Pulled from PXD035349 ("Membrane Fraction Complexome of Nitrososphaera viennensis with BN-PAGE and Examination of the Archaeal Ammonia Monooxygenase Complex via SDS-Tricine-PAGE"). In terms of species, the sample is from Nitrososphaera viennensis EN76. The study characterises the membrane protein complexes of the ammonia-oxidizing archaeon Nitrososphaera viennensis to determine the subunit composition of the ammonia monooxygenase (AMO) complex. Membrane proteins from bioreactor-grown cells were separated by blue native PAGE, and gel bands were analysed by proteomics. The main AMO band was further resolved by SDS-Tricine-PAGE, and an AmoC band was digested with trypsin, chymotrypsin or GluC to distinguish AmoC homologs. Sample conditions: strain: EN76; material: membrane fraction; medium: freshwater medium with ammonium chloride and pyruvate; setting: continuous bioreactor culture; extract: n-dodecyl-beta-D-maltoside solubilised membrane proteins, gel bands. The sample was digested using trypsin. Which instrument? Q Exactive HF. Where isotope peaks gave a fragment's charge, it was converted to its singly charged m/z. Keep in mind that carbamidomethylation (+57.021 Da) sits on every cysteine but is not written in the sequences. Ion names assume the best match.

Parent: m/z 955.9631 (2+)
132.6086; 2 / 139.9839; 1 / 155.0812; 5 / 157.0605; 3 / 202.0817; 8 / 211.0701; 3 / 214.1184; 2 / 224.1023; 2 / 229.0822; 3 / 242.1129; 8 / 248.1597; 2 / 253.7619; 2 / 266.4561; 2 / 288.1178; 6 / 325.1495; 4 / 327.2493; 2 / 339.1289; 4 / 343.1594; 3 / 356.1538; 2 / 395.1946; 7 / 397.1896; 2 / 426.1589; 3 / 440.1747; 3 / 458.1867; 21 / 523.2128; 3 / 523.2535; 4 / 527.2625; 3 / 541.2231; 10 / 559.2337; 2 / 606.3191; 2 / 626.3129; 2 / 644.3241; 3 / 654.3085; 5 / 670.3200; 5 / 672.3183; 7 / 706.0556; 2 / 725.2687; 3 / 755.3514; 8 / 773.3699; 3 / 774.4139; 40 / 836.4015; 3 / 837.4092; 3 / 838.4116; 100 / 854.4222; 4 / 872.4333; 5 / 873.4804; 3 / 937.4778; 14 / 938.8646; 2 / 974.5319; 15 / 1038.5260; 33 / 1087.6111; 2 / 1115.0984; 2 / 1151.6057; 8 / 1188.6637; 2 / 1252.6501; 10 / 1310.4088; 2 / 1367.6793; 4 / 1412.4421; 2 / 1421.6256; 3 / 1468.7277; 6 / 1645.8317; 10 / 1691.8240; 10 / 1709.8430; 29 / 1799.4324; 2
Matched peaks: y2 at 248.1597 | y3 at 395.1946 | y4 at 523.2535 | y5 at 670.3200 | y7 at 838.4116 | y8 at 937.4778 | y9 at 1038.5260 | y10 at 1151.6057 | y11 at 1252.6501 | y12 at 1367.6793 | y13 at 1468.7277 | y16 at 1709.8430 | b2 at 202.0817 | b4 at 356.1538 | y5-CH4SO at 606.3191 | y7-CH4SO at 774.4139 | y8-CH4SO at 873.4804 | y9-CH4SO at 974.5319 | y10-CH4SO at 1087.6111 | y11-CH4SO at 1188.6637 | y16-CH4SO at 1645.8317 | y16-H2O at 1691.8240 | b4-NH3 at 339.1289 | b5-NH3 at 426.1589 | internal PG at 155.0812 | internal PGS-H2O at 224.1023 | internal PGS at 242.1129 | internal PGST at 343.1594 | internal PGSTD at 458.1867 | internal PGSTDT at 559.2337
Possible peptides:
1. SNPGSTDTITVPAFQM[+15.9949]TK [99%]
Monoisotopic mass: 1909.9091 Da
Explained intensity: 77%
Backbone bonds with an ion: 13 of 17
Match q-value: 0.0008
Protein: Uncharacterized protein (NVIE_016740, A0A060HS03)
Location: 629-646
Protein's organism: Nitrososphaera viennensis
Precursor neutral mass: 1909.912 Da
Residues the ladder does not order: S1-N2, P3-G4, P12-A13, T17-K18